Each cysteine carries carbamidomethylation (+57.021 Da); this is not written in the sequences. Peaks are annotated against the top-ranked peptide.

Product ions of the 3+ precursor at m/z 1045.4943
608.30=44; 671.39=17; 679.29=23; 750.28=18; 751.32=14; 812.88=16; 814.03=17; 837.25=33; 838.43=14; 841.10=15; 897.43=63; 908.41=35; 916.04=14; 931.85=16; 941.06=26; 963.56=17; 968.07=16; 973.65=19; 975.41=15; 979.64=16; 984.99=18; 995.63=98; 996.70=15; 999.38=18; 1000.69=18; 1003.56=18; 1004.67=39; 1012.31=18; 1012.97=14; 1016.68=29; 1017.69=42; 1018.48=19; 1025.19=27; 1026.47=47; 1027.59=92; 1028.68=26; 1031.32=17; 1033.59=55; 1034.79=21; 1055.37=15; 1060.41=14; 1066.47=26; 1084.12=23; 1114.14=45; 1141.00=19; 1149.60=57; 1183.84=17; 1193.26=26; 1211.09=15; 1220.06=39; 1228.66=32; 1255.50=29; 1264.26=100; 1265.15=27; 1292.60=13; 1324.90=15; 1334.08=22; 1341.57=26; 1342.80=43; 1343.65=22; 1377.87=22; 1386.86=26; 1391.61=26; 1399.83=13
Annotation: {"1264.26": "b29^2", "995.63": "y11", "897.43": "b20^2", "1149.60": "b26^2", "1114.14": "b25^2", "608.30": "y6", "908.41": "y10", "837.25": "y9", "1228.66": "b28^2", "941.06": "b21^2", "1386.86": "b32^2", "1066.47": "y12", "1341.57": "y15", "1193.26": "b27^2", "679.29": "y7", "1334.08": "b31-H2O^2", "750.28": "y8", "671.39": "y15^2", "814.03": "y18^2", "996.70": "y11+i", "975.41": "b22-H2O^2", "838.43": "y9+i", "1012.97": "y23^2", "1292.60": "b30^2"}
First choice: KGPSAGEQAPSTPSAAAADVSSTASASAAGTSTDK 90%
Modified residues: none | Chemical formula: C126H208N38O55 | Calculated monoisotopic mass: 3133.4647 Da | Mass error: -1.2 ppm | Backbone bonds with an ion: 13 of 34 | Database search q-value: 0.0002 | Order not fixed by the main ion series: K1-T12, P13-A17, A18-V20, S22-T23, T31-S32, T33-K35

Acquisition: Digestion of the proteins employed trypsin. Fragmentation type: CID. Fragment tolerance: 0.5 m/z.